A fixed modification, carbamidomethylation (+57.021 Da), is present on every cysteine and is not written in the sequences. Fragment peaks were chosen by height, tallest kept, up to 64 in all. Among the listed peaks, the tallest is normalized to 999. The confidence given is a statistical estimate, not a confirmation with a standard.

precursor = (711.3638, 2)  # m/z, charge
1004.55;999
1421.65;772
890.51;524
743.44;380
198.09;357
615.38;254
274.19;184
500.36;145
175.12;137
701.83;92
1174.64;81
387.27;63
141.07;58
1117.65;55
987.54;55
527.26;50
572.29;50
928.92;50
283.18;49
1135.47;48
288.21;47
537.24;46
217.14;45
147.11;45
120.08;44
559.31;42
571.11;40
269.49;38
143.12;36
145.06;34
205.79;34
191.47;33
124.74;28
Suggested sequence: SCGLPSGFTGALVR (confidence 90%)
Elemental formula: C61H100N18O19S | Calculated mass: 1420.7133 Da | Mass error: -0.2 ppm | Backbone bonds with an ion: 6 of 13 | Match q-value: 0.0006 | Neutral mass: 1420.713 Da | Stretches of unproven order: S1-C2, P5-A11
Fragment assignments: 120.08 is immonium F, 175.12 is y1, 274.19 is y2, 387.27 is y3, 987.54 is y10-NH3, 1004.55 is y10, 1117.65 is y11, 1174.64 is y12

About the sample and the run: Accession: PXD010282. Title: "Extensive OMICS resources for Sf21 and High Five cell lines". Species listed for the study: Spodoptera frugiperda and Trichoplusia ni. Sample details: strain: High Five; material: cells; extract: tryptic peptides, high pH reversed-phase prefractionated; method: MaxQuant Andromeda peak list, HCD FTMS. The proteins were cleaved with trypsin. The software merged each recognised isotope cluster into one peak at charge 1.